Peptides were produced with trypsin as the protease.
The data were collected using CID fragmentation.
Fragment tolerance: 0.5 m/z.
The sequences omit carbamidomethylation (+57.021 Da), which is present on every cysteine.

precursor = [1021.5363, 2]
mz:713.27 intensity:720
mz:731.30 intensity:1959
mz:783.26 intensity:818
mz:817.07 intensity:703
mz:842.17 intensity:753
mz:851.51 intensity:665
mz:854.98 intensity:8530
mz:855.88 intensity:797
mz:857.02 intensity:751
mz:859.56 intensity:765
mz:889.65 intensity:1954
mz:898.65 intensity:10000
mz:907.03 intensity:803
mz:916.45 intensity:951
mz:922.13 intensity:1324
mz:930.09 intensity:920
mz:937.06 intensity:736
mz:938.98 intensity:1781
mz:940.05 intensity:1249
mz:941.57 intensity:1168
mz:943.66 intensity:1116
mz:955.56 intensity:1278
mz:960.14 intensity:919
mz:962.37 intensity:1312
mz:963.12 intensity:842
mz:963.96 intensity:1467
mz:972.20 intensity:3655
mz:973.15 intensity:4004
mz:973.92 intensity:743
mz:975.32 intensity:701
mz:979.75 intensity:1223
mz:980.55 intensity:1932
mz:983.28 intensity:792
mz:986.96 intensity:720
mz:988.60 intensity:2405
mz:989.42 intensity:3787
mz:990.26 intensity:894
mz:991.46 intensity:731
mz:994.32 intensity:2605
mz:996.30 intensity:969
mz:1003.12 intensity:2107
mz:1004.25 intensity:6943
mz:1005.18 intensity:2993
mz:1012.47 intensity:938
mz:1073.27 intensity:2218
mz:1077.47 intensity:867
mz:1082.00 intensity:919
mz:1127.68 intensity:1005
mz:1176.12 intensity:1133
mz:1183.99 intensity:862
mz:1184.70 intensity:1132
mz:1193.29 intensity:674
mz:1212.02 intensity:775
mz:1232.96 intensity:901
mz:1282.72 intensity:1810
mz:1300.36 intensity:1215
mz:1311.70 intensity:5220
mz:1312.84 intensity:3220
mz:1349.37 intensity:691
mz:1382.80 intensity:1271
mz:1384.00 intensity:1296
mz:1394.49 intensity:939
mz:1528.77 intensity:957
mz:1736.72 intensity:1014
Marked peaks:
859.56: y7
988.60: y8 +E
1311.70: y11 +PLL
1382.80: y12 +A
854.98: y15²⁺ +PND
898.65: y16²⁺ +S
972.20: y17²⁺ +F
731.30: b7
941.57: b9 +PL
713.27: b7-H2O
1012.47: p-H2O²⁺
1312.84: y11 13C
First choice: VFSPNDAPLLEEDLEILK
Confidence in the match: confident, 99%
Modifications: none
Calculated monoisotopic mass: 2041.0619 Da
Share of listed intensity explained: 36%
Bond coverage: 8 of 17
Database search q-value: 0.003
Measured neutral mass: 2041.058 Da
Order not shown by the fragments: P4-D6, P8-L9, E12-K18